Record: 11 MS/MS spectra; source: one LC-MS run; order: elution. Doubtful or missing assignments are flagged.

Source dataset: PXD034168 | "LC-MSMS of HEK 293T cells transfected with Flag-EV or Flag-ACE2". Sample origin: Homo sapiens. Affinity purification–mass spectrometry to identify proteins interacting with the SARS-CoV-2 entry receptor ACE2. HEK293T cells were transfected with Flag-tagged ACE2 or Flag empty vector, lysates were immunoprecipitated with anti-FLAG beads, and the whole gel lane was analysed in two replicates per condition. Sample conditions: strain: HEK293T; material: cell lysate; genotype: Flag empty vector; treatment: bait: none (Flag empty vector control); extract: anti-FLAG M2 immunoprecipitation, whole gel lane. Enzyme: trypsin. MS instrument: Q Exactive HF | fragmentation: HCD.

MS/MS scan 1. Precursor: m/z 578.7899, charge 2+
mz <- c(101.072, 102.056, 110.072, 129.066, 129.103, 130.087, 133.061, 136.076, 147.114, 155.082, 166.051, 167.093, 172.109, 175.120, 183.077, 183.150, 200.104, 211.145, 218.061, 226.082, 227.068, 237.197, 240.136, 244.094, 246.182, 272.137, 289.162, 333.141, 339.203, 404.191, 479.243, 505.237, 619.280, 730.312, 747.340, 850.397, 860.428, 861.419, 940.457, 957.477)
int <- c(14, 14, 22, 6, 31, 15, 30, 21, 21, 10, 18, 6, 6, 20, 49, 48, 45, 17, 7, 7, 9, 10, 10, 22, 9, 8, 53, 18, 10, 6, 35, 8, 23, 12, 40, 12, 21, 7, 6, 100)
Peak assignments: y1 +R at 175.120, y2 +N at 289.162, y3 +D at 404.191, y4 +T at 505.237, y5 +N at 619.280, y6 +Q at 747.340, y7 +L at 860.428, y8 +P at 957.477, y8^2 at 479.243, b2 +AQ at 200.104, y2-NH3 at 272.137, y6-NH3 at 730.312, y8-NH3 at 940.457, b2-NH3 at 183.077, a2 at 172.109, internal PL-CO at 183.150, internal PL at 211.145, internal QPL at 339.203, imm(Q) at 101.072
Likeliest peptide: AQPLQNTDNR
Reliability: 0.99
PTMs: none | Theoretical neutral mass: 1155.5632 Da | Mass error: +1.7 ppm | Explained intensity: 63% | Protein: EH domain-containing protein 4 (EHD4, Q9H223)

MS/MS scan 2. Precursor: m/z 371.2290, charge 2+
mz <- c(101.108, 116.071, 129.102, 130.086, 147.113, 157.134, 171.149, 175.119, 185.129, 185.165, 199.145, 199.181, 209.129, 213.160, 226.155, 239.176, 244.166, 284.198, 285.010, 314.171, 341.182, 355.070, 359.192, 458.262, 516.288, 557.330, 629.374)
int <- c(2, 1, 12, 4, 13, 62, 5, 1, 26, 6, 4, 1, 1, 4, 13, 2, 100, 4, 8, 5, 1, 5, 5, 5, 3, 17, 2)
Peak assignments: y1 +K at 147.113, y2 +P at 244.166, y3 +D at 359.192, y4 +V at 458.262, y5 +V at 557.330, b2 +AL at 185.129, b3 +V at 284.198, y1-H2O at 129.102, y1-NH3 at 130.086, y2-H2O at 226.155, y3-H2O at 341.182, a2 at 157.134, internal VV-CO at 171.149, internal LV-CO at 185.165, internal VV at 199.145, internal LV at 213.160, internal VVD at 314.171, imm(K) at 101.108
Likeliest peptide: ALVVDPK
Reliability: 0.99
PTMs: none | Theoretical neutral mass: 740.4432 Da | Mass error: +0.3 ppm | Explained intensity: 92%

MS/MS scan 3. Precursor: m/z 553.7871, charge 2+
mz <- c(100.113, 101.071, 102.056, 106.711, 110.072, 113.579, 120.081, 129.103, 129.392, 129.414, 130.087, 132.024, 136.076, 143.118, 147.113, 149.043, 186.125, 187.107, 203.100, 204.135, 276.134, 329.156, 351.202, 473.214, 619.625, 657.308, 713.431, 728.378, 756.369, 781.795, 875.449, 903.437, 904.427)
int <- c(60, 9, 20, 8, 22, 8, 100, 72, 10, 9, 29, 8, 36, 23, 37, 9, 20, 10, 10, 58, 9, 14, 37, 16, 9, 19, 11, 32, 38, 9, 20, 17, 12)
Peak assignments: y1 +K at 147.113, y2 +G at 204.135, y3 +F at 351.202, b5 at 657.308, b5^2 at 329.156, b6 +V at 756.369, b7 +F at 903.437, y1-H2O at 129.103, y1-NH3 at 130.087, y2-H2O at 186.125, y2-NH3 at 187.107, y8-NH3 at 904.427, a6 at 728.378, a7 at 875.449, imm(E) at 102.056, imm(F) at 120.081
Likeliest peptide: K[Carbamidomethyl]EMPNVFGK
Reliability: 0.25
Other candidates: KEM[Carbamidomethyl]PNVFGK (confidence 0.20); KE[Carbamidomethyl]MPNVFGK (confidence 0.15); [Carbamidomethyl]-KEMPNVFGK (confidence 0.10); another sequence or form (confidence 0.30)
Positional isomers that this scan does not fully resolve.

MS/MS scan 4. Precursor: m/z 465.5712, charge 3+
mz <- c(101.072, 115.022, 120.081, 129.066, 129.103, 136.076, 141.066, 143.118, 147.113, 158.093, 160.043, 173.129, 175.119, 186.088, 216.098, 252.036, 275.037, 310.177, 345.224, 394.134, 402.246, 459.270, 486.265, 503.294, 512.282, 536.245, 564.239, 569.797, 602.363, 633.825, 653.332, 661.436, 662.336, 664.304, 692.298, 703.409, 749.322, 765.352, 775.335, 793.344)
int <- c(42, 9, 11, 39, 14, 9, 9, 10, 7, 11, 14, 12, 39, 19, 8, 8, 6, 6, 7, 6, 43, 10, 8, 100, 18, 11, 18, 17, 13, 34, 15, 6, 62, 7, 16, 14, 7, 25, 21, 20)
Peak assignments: y1 +R at 175.119, y3 +GL at 345.224, y4 +G at 402.246, y5 +T at 503.294, y6 +V at 602.363, y7 +T at 703.409, y11^2 at 569.797, y13^2 +GA at 633.825, y14^2 +G at 662.336, b2 +AG at 129.066, b3 +G at 186.088, b5 +AD[Cation:Na] at 394.134, b7 +AV at 564.239, b8 +Q at 692.298, b9 +T at 793.344, y5-NH3 at 486.265, y14-H2O^2 at 653.332, b9-H2O at 775.335, a2 at 101.072, a3 at 158.093, a7 at 536.245, a8 at 664.304, a9 at 765.352, internal TGG at 216.098
Likeliest peptide: AGGADAVQTVTGGLR plus a sodium ion in place of a proton (+21.982 Da), site not determined
Reliability: 0.90
Protein: EH domain-containing protein 4 (EHD4, Q9H223)

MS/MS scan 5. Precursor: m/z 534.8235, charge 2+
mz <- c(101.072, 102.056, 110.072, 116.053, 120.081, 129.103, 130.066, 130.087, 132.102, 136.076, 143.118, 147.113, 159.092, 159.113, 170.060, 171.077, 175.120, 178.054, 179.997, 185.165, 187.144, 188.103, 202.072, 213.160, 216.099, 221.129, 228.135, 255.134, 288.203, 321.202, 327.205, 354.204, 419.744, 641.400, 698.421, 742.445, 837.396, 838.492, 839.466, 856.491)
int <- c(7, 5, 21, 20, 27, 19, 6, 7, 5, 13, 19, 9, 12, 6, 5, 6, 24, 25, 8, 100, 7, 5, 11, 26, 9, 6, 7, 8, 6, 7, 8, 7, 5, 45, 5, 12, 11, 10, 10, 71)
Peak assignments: y1 +R at 175.120, y2 +L at 288.203, y5 +PE[Methyl]I at 641.400, y5^2 at 321.202, y6 +T at 742.445, y7 +N at 856.491, b2 +VI at 213.160, b3 +N at 327.205, y7-NH3 at 839.466, y7-H2O^2 at 419.744, a2 at 185.165, internal NT-CO at 188.103, internal NT at 216.099, internal IN at 228.135, internal PE[Methyl]I at 354.204
Likeliest peptide: VINTPE[Methyl]ILR
Reliability: 0.85
Other candidates: another sequence or form (confidence 0.15)
PTMs: methylation on E6 | Theoretical neutral mass: 1067.6339 Da | Mass error: -1.4 ppm | Explained intensity: 55% | Protein: Disintegrin and metalloproteinase domain-containing protein 19 (ADAM19, Q9H013)

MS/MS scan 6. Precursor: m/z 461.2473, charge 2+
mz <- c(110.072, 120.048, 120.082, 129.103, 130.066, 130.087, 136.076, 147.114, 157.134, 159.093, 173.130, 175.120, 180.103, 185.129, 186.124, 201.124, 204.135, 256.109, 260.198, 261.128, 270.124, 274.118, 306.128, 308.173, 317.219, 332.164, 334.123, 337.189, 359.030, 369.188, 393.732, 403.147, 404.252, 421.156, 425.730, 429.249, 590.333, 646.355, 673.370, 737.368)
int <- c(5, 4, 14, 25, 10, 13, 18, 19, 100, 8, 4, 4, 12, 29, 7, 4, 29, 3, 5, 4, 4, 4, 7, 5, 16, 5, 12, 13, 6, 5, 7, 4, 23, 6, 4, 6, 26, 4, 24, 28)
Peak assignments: y1 +K at 147.114, y2 +G at 204.135, y3 +L at 317.219, y4 +S at 404.252, y5 +W at 590.333, y6 +M[Oxidation] at 737.368, y6^2 at 369.188, y7^2 +L at 425.730, b2 +AL at 185.129, b3 +M[Oxidation] at 332.164, y1-H2O at 129.103, y1-NH3 at 130.087, y2-H2O at 186.124, y6-CH4SO at 673.370, y6-CH4SO^2 at 337.189, y7-CH4SO^2 at 393.732, a2 at 157.134, p-CH4SO^2 at 429.249, internal SL-CO at 173.130, internal SL at 201.124, internal WS-H2O at 256.109, internal LM[Oxidation] at 261.128, internal WS at 274.118, internal M[Oxidation]W-CO at 306.128, internal M[Oxidation]W at 334.123, internal M[Oxidation]WS-H2O at 403.147, internal M[Oxidation]WS at 421.156, imm(W) at 159.093
Likeliest peptide: ALM[Oxidation]WSLGK
Reliability: 0.99
PTMs: oxidation on M3 | Theoretical neutral mass: 920.4790 Da | Mass error: +1.2 ppm | Explained intensity: 83%

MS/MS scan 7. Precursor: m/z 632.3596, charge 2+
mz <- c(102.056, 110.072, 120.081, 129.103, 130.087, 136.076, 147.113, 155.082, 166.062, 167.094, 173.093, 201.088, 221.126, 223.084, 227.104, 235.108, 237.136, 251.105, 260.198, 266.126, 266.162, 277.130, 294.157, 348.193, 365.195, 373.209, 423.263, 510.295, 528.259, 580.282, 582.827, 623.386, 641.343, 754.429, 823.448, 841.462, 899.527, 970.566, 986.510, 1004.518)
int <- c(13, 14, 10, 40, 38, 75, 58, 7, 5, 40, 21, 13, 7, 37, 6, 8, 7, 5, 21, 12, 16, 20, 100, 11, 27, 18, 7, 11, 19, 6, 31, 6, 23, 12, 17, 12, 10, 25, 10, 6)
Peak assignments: y1 +K at 147.113, y2 +L at 260.198, y3 +Y at 423.263, y4 +S at 510.295, y5 +I at 623.386, y7 +YI at 899.527, y8 +A at 970.566, y9^2 +H[Carbamidomethyl] at 582.827, b2 +VH[Carbamidomethyl] at 294.157, b3 +A at 365.195, b4 +Y at 528.259, b5 +I at 641.343, b6 +I at 754.429, b7 +S at 841.462, b8 +Y at 1004.518, y1-H2O at 129.103, y1-NH3 at 130.087, b7-H2O at 823.448, b8-H2O at 986.510, a2 at 266.162, internal AY at 235.108, internal SY at 251.105, internal H[Carbamidomethyl]A at 266.126, internal AYI at 348.193, imm(H) at 110.072, imm(Y) at 136.076
Likeliest peptide: VH[Carbamidomethyl]AYIISYLK
Reliability: 0.75
Other candidates: another sequence or form (confidence 0.25)

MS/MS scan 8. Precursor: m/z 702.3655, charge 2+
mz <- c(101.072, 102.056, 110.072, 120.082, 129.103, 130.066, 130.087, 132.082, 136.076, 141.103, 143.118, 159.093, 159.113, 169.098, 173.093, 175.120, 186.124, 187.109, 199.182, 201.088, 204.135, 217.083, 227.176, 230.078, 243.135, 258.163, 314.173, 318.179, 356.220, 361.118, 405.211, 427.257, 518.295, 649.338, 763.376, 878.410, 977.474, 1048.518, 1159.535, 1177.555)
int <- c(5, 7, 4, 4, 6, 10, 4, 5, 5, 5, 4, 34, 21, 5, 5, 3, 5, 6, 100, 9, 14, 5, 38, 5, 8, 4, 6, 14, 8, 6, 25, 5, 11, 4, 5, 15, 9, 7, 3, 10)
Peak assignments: no ion series assigned
Likeliest peptide: not identified

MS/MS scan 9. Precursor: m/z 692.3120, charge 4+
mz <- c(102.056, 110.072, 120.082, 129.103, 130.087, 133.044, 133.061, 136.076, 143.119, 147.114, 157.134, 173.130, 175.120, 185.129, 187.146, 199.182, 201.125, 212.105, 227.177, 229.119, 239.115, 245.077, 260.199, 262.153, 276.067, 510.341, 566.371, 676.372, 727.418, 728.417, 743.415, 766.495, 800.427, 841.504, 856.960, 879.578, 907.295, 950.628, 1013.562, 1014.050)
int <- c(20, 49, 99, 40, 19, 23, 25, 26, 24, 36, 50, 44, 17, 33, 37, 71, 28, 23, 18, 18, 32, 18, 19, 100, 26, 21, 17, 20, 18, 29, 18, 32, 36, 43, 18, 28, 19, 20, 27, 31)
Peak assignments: y1 +K at 147.114, y2 +I at 260.199, y3^2 +L at 187.146, y4 +H at 510.341, y6 +AK[Carbamidomethyl] at 766.495, y7 +L at 879.578, y8 +A at 950.628, y13^2 at 800.427, y14^2 +L at 856.960, b2 +LA at 185.129, b8 at 907.295, y1-H2O at 129.103, y1-NH3 at 130.087, a2 at 157.134, internal LI-CO at 199.182, internal LD-CO at 201.125, internal LI at 227.177, internal LD at 229.119, internal DE at 245.077, internal DC[Carbamidomethyl] at 276.067, imm(E) at 102.056, imm(H) at 110.072, imm(F) at 120.082, imm(C(cam)) at 133.044
Likeliest peptide: LADC[Carbamidomethyl]DC[Carbamidomethyl]DGM[Oxidation]LDEEEFALAK[Carbamidomethyl]HLIK
Reliability: 0.65
Other candidates: LADC[Carbamidomethyl]DC[Carbamidomethyl]DGM[Oxidation]LDEEEFALAKH[Carbamidomethyl]LIK (confidence 0.05); another sequence or form (confidence 0.30)
Positional isomers that this scan does not fully resolve.

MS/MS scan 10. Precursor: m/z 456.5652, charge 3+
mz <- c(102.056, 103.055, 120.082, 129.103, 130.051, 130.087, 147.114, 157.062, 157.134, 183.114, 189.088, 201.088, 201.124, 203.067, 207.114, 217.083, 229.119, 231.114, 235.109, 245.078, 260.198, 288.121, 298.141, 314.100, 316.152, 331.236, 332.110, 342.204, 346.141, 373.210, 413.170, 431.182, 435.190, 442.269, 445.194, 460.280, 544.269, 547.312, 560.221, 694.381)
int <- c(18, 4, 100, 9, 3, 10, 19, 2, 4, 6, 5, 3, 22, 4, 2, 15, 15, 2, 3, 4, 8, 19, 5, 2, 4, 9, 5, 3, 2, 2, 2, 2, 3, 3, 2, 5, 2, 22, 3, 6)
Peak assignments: y1 +K at 147.114, y2 +I at 260.198, y3 +A at 331.236, y4 +E at 460.280, y5 +S at 547.312, y6 +F at 694.381, b2 +LD at 229.119, b3 +I at 342.204, b5 +SD at 544.269, y1-H2O at 129.103, y1-NH3 at 130.087, y4-H2O at 442.269, a2 at 201.124, internal SE-CO at 189.088, internal EA at 201.088, internal SD at 203.067, internal FS-CO at 207.114, internal SE at 217.083, internal FS at 235.109, internal DE at 245.078, internal SEA at 288.121, internal DIS-H2O at 298.141, internal SDE-H2O at 314.100, internal DIS at 316.152, internal SDE at 332.110, internal DISD at 431.182, internal FSEA at 435.190, internal ISDE at 445.194, imm(E) at 102.056, imm(F) at 120.082
Likeliest peptide: LDISDEFSEAIK selected as M+1
Reliability: 0.99
PTMs: none | Theoretical neutral mass: 1365.6664 Da | Explained intensity: 91% | Protein: EH domain-containing protein 4 (EHD4, Q9H223)

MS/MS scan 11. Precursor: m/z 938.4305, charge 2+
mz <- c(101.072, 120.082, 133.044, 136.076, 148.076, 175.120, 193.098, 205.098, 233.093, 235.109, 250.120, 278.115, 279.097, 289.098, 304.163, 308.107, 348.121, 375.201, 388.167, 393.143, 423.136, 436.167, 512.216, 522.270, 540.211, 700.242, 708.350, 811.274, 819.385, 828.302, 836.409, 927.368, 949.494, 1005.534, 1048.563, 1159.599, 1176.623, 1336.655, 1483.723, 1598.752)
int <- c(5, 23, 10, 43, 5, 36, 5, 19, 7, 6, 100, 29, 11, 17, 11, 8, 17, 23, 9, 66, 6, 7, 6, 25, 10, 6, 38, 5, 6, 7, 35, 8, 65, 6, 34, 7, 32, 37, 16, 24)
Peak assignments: y1 +R at 175.120, y2 +E at 304.163, y3 +A at 375.201, y4 +F at 522.270, y5 +W at 708.350, y6 +Q at 836.409, y7 +L at 949.494, y8 +V at 1048.563, y9 +Q at 1176.623, y10 +C[Carbamidomethyl] at 1336.655, y11 +F at 1483.723, y12 +D at 1598.752, b2 +[Carbamidomethyl]-GY at 278.115, b3 +D at 393.143, b4 +F at 540.211, b5 +C[Carbamidomethyl] at 700.242, b6 +Q at 828.302, b7 +V at 927.368, y6-NH3 at 819.385, y9-NH3 at 1159.599, b6-NH3 at 811.274, a2 at 250.120, a4 at 512.216, internal YD at 279.097, internal C[Carbamidomethyl]Q at 289.098, internal FC[Carbamidomethyl] at 308.107, internal C[Carbamidomethyl]QV at 388.167, internal DFC[Carbamidomethyl] at 423.136, internal FC[Carbamidomethyl]Q at 436.167, imm(Q) at 101.072, imm(F) at 120.082, imm(C(cam)) at 133.044, imm(Y) at 136.076
Likeliest peptide: [Carbamidomethyl]-GYDFC[Carbamidomethyl]QVLQWFAER
Reliability: 0.70
Other candidates: another sequence or form (confidence 0.30)